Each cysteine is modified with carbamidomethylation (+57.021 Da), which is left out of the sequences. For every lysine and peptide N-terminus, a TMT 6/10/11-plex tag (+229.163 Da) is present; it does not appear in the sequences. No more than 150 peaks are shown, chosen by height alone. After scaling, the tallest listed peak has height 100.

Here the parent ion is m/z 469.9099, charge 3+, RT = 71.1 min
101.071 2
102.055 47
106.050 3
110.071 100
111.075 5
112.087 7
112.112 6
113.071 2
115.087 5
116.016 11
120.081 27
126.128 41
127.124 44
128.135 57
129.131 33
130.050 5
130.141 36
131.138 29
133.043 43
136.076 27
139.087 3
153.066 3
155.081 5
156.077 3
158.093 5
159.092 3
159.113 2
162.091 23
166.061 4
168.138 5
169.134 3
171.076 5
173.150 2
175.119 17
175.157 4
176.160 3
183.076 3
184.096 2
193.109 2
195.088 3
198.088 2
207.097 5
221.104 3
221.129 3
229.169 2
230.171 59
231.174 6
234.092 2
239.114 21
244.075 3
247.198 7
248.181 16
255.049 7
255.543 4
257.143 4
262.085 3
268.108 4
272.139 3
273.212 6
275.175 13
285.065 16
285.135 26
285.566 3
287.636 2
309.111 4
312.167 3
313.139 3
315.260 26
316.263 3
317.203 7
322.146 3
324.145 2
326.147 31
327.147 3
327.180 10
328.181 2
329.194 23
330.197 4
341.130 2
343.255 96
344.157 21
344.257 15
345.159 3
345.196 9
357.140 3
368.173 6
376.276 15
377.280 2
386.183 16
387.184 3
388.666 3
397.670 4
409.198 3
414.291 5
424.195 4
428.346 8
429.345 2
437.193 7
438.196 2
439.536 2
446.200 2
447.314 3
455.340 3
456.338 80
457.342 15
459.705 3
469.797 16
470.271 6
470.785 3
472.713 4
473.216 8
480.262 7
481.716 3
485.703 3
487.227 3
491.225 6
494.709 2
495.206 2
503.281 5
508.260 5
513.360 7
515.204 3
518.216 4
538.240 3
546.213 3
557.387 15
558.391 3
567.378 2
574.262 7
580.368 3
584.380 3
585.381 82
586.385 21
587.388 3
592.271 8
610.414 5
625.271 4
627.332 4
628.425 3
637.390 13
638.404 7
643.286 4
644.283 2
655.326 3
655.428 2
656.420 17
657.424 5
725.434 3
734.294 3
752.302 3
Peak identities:
  102.055 imm. E
  106.050 y1
  110.071 imm. H
  111.075 imm. H iso1
  120.081 imm. F
  126.128 tag reporter
  127.124 tag reporter
  128.135 tag reporter
  129.131 tag reporter
  130.141 tag reporter
  131.138 tag reporter
  133.043 imm. C(cam)
  207.097 y2
  221.104 internal HT-H2O
  230.171 cleaved tag
  231.174 cleaved tag iso1
  234.092 internal CT-CO
  239.114 internal HT
  244.075 internal CT-H2O
  262.085 internal CT
  285.135 internal FH
  287.636 y5-H2O²⁺
  315.260 a1
  316.263 a1 iso1
  326.147 y3-H2O
  327.147 y3-H2O iso1
  343.255 b1
  344.157 y3
  344.257 b1 iso1
  345.159 y3 iso1
  368.173 internal TFH-H2O
  386.183 internal TFH
  387.184 internal TFH iso1
  428.346 a2
  456.338 b2
  457.342 b2 iso1
  473.216 y4-H2O
  487.227 internal TFHT
  491.225 y4
  546.213 internal CTFH
  557.387 a3
  558.391 a3 iso1
  574.262 y5-H2O
  585.381 b3
  586.385 b3 iso1
  587.388 b3 iso2
  592.271 y5
  628.425 a4
  638.404 b4-H2O
  656.420 b4
  657.424 b4 iso1
  734.294 y6-H2O
  752.302 y6
Top hit: LLEACTFHTS, secure, 99%
PTMs: only the fixed ones; Theoretical neutral mass: 1406.7067 Da; Precursor error: +0.8 ppm; Cleavages seen: 9 of 9; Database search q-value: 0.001; Observed mass: 1406.708 Da; Stretches of unproven order: none

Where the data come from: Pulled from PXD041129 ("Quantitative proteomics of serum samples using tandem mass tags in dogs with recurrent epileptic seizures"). organism=Canis lupus. Sample details: material: serum. Enzyme used for proteolysis: trypsin. The instrument was Q Exactive.